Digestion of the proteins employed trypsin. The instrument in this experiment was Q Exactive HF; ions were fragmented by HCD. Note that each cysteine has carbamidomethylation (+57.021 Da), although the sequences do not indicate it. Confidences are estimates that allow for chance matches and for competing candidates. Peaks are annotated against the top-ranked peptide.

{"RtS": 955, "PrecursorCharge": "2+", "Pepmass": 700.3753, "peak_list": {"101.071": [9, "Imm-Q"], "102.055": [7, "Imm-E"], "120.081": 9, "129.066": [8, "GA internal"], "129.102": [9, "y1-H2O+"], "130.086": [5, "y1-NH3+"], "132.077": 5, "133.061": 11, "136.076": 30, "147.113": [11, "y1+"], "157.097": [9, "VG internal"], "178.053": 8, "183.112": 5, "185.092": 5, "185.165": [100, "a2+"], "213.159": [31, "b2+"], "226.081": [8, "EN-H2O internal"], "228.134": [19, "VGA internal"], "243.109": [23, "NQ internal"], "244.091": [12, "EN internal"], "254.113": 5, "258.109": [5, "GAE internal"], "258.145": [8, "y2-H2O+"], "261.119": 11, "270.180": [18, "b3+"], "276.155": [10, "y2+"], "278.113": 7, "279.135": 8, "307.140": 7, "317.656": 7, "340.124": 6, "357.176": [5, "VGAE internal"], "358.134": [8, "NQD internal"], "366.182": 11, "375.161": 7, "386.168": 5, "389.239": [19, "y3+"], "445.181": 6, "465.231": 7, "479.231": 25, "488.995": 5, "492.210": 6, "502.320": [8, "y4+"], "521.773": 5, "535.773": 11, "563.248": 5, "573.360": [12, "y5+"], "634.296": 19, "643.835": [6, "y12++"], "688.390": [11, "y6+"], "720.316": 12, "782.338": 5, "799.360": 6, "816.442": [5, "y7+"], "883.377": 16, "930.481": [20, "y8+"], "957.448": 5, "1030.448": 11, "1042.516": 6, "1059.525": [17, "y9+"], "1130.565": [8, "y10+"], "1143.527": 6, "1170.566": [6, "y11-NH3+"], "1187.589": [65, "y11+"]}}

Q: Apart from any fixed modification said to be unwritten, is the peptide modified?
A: Negative.

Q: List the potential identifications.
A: IVGAENQDAILEK
Reliability: 99%
Next best: nothing close

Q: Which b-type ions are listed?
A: b2 and b3.